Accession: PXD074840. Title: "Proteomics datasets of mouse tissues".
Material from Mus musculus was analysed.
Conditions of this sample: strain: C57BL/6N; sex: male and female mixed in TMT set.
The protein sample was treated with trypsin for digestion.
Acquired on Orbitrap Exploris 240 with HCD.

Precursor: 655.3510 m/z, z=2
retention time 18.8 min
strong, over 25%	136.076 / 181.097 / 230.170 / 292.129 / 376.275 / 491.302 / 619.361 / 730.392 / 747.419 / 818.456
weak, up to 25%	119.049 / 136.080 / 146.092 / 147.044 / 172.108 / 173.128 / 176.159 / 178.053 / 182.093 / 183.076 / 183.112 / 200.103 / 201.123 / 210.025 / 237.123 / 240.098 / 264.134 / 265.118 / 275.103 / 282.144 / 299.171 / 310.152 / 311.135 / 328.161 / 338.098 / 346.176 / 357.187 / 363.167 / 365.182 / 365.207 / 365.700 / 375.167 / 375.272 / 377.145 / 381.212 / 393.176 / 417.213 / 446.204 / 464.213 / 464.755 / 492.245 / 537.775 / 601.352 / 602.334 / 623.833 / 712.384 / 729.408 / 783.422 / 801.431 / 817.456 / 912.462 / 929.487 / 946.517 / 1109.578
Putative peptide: VTYQAQQDK[+229.1629] (prob. 99%)
Modifications: a TMT 6/10/11-plex tag on K9 | Formula: C54[13C]4H93N14[15N]O19 | Mass error: -0.2 ppm | Intensity explained: 84% | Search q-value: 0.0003 | Taxon: Mus musculus | Observed mass: 1308.687 Da | Order not fixed by the main ion series: V1-T2
Interpreted peaks:
Y immonium 136.08
internal-QA-CO 172.11
a2 173.13
b2-H2O 183.11
internal-QA 200.10
b2 201.12
tag ion 230.17
internal-TY-CO 237.12
internal-YQ-CO 264.13
internal-TY 265.12
internal-YQ 292.13
internal-QAQ 328.16
b3-H2O 346.18
internal-YQA 363.17
y4-H2O^2 365.21
y4-NH3^2 365.70
internal-TYQ-H2O 375.17
y1 376.28
internal-TYQ 393.18
internal-TYQA 464.21
y6-H2O^2 464.76
y2 491.30
b4 492.25
y3-H2O 601.35
y3-NH3 602.33
y3 619.36
y4-H2O 729.41
y4-NH3 730.39
y4 747.42
y5-NH3 801.43
y5 818.46
y6-NH3 929.49
y6 946.52
y7 1109.58